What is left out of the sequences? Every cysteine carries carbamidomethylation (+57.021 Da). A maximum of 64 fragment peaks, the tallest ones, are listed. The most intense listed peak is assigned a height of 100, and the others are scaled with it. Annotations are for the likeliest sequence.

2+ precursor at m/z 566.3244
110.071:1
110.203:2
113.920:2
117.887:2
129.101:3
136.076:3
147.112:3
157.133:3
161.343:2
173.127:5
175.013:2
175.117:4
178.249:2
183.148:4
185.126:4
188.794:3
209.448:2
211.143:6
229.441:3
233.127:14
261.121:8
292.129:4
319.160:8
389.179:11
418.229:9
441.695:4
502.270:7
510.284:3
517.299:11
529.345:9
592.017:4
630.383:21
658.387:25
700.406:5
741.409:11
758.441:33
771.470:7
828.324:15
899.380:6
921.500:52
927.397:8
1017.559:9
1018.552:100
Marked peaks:
129.10 → y1-H2O
136.08 → immonium Y
147.11 → y1
183.15 → a2
211.14 → b2
233.13 → internal PY-CO
261.12 → internal PY
292.13 → internal YQ
319.16 → y3
389.18 → internal PYQ
418.23 → y4
502.27 → b4
517.30 → y5
630.38 → y6
741.41 → y7-NH3
758.44 → y7
921.50 → y8
1018.55 → y9
Rank 1: IPYQIVVGDK
Chance of being right: 99%
Modifications: none
Calculated mass: 1130.6336 Da
Precursor mass error: +0.6 ppm
Bond coverage: 8 of 9
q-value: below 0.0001

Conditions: Origin (species): Staphylococcus aureus. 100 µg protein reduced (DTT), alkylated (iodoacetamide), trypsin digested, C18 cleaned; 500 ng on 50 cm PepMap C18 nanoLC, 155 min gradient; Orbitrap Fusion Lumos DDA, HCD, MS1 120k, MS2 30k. Protease for the digest: trypsin. Measured on Orbitrap Fusion Lumos.